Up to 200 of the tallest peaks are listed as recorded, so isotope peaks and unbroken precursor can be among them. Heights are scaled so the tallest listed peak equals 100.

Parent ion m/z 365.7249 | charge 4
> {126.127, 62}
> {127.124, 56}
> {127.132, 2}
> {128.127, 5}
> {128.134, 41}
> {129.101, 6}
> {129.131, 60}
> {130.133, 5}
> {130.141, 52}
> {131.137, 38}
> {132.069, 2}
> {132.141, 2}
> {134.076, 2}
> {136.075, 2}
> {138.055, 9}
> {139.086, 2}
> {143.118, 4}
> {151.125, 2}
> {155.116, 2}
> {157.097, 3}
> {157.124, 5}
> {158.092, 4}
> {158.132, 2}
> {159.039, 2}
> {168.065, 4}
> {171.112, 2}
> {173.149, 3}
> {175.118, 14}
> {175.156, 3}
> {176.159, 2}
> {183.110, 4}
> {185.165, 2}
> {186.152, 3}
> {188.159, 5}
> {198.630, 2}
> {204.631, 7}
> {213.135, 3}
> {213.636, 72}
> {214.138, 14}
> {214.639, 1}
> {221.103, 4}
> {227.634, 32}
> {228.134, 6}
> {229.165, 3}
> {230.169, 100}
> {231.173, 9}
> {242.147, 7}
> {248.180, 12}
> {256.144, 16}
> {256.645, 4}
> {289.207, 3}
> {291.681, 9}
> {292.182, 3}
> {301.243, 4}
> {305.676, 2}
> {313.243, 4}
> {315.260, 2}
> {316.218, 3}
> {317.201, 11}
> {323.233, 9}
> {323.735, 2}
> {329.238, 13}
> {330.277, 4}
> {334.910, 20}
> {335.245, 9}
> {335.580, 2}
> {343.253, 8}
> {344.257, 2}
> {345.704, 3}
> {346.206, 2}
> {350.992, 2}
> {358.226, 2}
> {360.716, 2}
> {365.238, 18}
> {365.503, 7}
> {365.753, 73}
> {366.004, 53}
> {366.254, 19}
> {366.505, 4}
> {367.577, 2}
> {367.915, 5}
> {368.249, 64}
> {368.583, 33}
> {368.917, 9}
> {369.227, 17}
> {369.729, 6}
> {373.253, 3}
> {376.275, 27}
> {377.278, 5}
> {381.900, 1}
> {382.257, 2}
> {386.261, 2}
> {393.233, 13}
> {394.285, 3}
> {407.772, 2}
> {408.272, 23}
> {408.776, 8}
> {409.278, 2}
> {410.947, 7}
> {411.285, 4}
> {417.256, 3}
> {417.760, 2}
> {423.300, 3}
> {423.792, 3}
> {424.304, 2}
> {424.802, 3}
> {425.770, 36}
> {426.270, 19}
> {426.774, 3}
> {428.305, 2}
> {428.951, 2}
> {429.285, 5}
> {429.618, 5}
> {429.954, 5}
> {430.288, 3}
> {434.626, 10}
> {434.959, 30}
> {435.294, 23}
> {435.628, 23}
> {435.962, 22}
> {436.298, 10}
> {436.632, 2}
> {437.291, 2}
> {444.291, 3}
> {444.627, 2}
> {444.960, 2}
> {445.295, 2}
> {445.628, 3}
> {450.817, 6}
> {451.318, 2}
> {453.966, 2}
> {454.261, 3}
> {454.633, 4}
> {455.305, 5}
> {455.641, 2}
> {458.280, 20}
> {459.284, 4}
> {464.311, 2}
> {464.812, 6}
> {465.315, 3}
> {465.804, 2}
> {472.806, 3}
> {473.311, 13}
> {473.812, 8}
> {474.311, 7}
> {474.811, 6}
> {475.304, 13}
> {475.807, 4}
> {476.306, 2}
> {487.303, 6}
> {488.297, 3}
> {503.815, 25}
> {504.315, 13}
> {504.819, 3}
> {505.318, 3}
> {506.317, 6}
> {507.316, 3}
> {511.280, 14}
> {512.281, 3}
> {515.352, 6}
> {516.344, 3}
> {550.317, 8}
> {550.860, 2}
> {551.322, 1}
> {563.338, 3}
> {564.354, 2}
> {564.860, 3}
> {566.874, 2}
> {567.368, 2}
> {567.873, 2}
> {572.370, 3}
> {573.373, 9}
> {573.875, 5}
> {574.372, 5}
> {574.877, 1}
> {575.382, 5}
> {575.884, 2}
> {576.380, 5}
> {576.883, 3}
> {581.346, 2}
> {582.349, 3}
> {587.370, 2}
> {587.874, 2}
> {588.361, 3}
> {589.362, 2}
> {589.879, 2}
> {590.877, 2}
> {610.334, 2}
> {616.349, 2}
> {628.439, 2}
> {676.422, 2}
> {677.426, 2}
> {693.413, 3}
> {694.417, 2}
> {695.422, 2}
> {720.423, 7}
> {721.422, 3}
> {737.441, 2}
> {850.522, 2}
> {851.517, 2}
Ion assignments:
mz,ion
230.169,intact tag
126.127,reporter ion
129.131,reporter ion
127.124,reporter ion
130.141,reporter ion
128.134,reporter ion
131.137,reporter ion
425.770,b4-H2O++
227.634,b2++
376.275,y1
503.815,y5++
426.270,b4-H2O++ iso1
256.144,b3++
511.280,b3
504.315,y5++ iso1
475.304,y4++
317.201,b1
231.173,intact tag iso1
228.134,b2++ iso1
130.133,reporter ion
128.127,reporter ion
377.278,y1 iso1
475.807,y4++ iso1
256.645,b3++ iso1
563.338,y6-H2O++
512.281,b3 iso1
289.207,a1
426.774,b4-H2O++ iso2
505.318,y5++ iso3
504.819,y5++ iso2
454.261,b2
132.141,reporter ion iso1
127.132,reporter ion
476.306,y4++ iso2
850.522,b4-H2O
381.900,y6+++
Best match: [TMT6plex]-SHGK[TMT6plex]DTK[TMT6plex], probability 0.75
Measured neutral mass: 1458.870 Da

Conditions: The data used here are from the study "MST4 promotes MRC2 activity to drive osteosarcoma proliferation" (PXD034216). organism=Homo sapiens. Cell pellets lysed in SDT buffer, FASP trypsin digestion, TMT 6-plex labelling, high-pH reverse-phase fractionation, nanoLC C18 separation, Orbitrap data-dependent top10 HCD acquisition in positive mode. Sample conditions: strain: SaOS-2; material: osteosarcoma cells; tmt mix: MST4 overexpression and empty vector control, three replicates each. The enzyme used for digestion was trypsin. Data were collected with HCD fragmentation on Orbitrap Fusion.